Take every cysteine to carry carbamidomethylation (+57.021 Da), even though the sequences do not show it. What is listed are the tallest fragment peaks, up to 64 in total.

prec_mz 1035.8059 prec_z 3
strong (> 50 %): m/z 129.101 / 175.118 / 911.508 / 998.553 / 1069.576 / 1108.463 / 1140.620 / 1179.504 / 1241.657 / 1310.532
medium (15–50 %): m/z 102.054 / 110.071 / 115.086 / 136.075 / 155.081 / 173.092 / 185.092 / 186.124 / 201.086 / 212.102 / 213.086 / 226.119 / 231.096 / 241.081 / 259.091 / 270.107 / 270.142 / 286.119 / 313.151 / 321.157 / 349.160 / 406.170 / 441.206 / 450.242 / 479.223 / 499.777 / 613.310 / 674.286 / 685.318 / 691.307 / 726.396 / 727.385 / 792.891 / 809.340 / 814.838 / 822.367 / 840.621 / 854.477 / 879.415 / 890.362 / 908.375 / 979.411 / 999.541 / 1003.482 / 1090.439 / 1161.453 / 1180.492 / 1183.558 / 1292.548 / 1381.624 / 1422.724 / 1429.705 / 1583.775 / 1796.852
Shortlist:
1. EEETPNHAAEAMPDGPGMTAASGKLYQFR 99%
Elemental formula: C132H201N37O46S2; Intensity explained: 66%; Residues the ladder does not order: E3-A8, P13-D14, G15-P16, G17-M18, Q27-F28
Marked peaks:
| m/z | ion |
|---|---|
| 102.054 | a1 |
| 110.071 | imm(H) |
| 136.075 | imm(Y) |
| 155.081 | internal-GP |
| 173.092 | internal-TA |
| 175.118 | y1 |
| 185.092 | internal-PD-CO |
| 186.124 | internal-GK |
| 201.086 | internal-AE |
| 212.102 | internal-PN |
| 213.086 | internal-PD |
| 231.096 | a2 |
| 241.081 | b2-H2O |
| 259.091 | b2 |
| 270.107 | internal-PDG |
| 313.151 | internal-TPN |
| 349.160 | internal-PNH |
| 450.242 | y3 |
| 499.777 | y8²⁺ |
| 613.310 | y4 |
| 726.396 | y5 |
| 854.477 | y6 |
| 890.362 | b8-H2O |
| 908.375 | b8 |
| 911.508 | y7 |
| 979.411 | b9 |
| 998.553 | y8 |
| 1069.576 | y9 |
| 1090.439 | b10-H2O |
| 1108.463 | b10 |
| 1140.620 | y10 |
| 1179.504 | b11 |
| 1241.657 | y11 |
| 1310.532 | b12 |
| 1429.705 | y13 |
| 1583.775 | y15 |

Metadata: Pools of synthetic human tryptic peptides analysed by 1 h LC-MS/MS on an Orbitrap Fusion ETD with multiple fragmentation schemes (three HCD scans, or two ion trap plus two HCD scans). The sample: run type: standard. MS/MS fragmentation: HCD. Material: synthetic peptides.